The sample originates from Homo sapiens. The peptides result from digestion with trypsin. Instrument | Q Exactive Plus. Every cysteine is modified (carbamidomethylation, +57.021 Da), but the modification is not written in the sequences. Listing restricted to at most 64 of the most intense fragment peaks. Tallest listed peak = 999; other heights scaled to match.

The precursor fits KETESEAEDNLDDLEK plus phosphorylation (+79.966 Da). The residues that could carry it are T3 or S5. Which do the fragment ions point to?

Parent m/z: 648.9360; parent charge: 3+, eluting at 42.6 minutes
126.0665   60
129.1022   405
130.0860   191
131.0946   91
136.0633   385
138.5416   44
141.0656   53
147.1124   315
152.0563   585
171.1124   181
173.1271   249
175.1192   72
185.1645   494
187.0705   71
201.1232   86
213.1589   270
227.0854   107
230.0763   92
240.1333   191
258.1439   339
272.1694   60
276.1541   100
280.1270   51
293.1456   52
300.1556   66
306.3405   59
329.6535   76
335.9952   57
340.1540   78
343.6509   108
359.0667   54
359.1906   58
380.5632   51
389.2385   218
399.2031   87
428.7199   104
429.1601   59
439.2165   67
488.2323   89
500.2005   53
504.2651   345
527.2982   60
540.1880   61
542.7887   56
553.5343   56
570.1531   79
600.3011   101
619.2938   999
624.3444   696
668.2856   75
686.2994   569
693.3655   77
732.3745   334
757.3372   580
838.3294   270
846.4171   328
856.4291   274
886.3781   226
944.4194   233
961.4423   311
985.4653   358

The fragment evidence, b3 at 359.1906 and b4 at 488.2323, agrees with S5 but not with T3. The modified site is S5, giving KETES[Phospho]EAEDNLDDLEK.

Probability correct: 98%
Annotated peaks:
129.1022	y1-H2O
130.0860	y1-NH3
147.1124	y1
230.0763	int(DN)
240.1333	b2-H2O
258.1439	b2
276.1541	y2
343.6509	b6-H3PO4 2+
359.1906	b3
389.2385	y3
488.2323	b4
504.2651	y4
619.2938	y5
686.2994	b6-H3PO4
732.3745	y6
757.3372	b7-H3PO4
846.4171	y7
886.3781	b8-H3PO4
944.4194	y8-NH3
961.4423	y8